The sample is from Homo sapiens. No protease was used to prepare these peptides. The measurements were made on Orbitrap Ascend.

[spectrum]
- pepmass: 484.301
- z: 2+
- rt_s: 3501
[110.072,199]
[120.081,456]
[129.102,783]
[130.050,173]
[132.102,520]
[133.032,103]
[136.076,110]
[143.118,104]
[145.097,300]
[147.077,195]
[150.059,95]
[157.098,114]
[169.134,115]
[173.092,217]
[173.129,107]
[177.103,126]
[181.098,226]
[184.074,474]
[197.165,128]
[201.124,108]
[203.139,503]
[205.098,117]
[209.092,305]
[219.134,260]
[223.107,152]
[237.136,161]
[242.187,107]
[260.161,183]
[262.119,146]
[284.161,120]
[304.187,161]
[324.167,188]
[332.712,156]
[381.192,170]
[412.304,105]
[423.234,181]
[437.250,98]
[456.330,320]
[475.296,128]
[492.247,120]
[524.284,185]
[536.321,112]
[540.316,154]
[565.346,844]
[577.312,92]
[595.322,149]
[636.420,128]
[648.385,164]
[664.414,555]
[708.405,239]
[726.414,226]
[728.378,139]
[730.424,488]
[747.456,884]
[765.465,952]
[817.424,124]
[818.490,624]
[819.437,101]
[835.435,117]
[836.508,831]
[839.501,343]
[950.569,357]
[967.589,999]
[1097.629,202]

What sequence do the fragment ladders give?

The precursor at m/z 484.301, charge 2+, has a neutral mass of 966.587 Da.

For the y series, read from the C-terminus and start from water plus a proton (19.018):
y1 132.102: +113.084 = L/I
y2 203.139: +71.037 = A
y3 304.187: +101.048 = T
y5 540.316: +236.129 = possibly H + V
y 726.414: +186.098 = possibly W, or S + V
y 839.501: +113.087 = L/I
Remaining mass between the last y ion and MH+: 128.09 = K

The b ladder begins at 1.007 (a proton) and is read from the N-terminus:
b2 242.187: +241.180 = possibly K + L/I
b 565.346: +323.159 = an unresolved gap
b 664.414: +99.068 = V
b 765.465: +101.051 = T
b 836.508: +71.043 = A
MH+ less water exceeds the last b ion by 113.08, corresponding to L/I

b 565.346 plus y 540.316 differs from the neutral mass plus two protons by 137.06 = H

Sequence with mass gaps: KL[186.098]HVTAL. I and L are not distinguished.

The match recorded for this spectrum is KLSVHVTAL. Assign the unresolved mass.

186.098 Da is SV, whose residues add up to 186.100.
Total: 966.586 Da calculated, 966.587 Da from the precursor.

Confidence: high
Labelled peaks:
110.072 → imm H
132.102 → y1
145.097 → TA-CO internal
173.092 → TA internal
173.129 → LS-CO internal
201.124 → LS internal
203.139 → y2
237.136 → VH internal
242.187 → b2
304.187 → y3
324.167 → SVH internal
332.712 → b6^2+
423.234 → SVHV internal
437.250 → LSVH internal
475.296 → precursor-H2O^2+
540.316 → y5
565.346 → b5
636.420 → a6
664.414 → b6
708.405 → y7-H2O
726.414 → y7
747.456 → b7-H2O
765.465 → b7
818.490 → b8-H2O
836.508 → b8
839.501 → y8
967.589 → precursor